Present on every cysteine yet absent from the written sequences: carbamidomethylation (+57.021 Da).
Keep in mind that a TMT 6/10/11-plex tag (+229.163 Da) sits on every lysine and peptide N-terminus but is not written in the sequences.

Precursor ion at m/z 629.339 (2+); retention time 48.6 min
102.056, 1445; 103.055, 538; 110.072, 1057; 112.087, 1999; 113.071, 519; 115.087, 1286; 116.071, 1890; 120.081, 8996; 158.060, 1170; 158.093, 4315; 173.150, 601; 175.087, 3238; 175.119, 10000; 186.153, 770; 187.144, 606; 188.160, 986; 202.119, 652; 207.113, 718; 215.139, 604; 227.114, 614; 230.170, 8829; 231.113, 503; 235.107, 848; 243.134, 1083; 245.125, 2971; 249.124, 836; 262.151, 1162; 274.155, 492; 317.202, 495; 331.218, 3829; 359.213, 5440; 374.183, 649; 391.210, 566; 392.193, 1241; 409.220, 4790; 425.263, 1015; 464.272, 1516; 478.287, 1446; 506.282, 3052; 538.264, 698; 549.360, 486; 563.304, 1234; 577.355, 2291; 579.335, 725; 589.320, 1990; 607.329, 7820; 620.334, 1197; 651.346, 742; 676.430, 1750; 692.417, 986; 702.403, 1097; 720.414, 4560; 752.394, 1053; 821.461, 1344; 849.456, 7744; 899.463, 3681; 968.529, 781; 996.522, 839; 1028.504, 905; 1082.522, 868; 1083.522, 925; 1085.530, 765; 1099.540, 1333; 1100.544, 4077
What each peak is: 175.119 -> y1, 120.081 -> Imm-F, 230.170 -> tag ion, 607.329 -> b3, 849.456 -> b5, 359.213 -> b1, 409.220 -> y3, 720.414 -> b4, 158.093 -> y1-NH3, 331.218 -> a1, 899.463 -> y7, 506.282 -> b2, 245.125 -> y2-NH3, 112.087 -> Imm-R-NH3, 589.320 -> b3-H2O, 478.287 -> a2, 102.056 -> Imm-E, 821.461 -> a5, 392.193 -> y3-NH3, 620.334 -> precursor-H2O^2, 262.151 -> y2, 702.403 -> b4-H2O, 243.134 -> internal LE, 752.394 -> y6, 692.417 -> a4, 235.107 -> internal FS, 996.522 -> b6, 249.124 -> internal FT, 968.529 -> a6, 651.346 -> y5, 579.335 -> a3, 207.113 -> internal FS-CO, 538.264 -> y4, 187.144 -> internal TL-CO, 215.139 -> internal TL, 391.210 -> y3-H2O, 231.113 -> internal FT-H2O
Best candidate: EFTLEFSR (prob. 99%)
Modifications: only the fixed ones; Chemical formula: C55[13C]4H89N12[15N]O17; Calculated mass: 1256.6604 Da; Matched intensity: 76%; Bond coverage: 7 of 7

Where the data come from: Biological source: Mus musculus. Sample conditions: strain: C57BL/6 background; material: tibialis anterior muscle; health: mixed: healthy and Duchenne muscular dystrophy models; time: 16 weeks of age; multiplexed genotypes: wild type, mdx, mdx52 (3 mice each); fraction: IEF fraction 70. The proteins underwent trypsin digestion. Spectra from Q Exactive, fragmentation method HCD.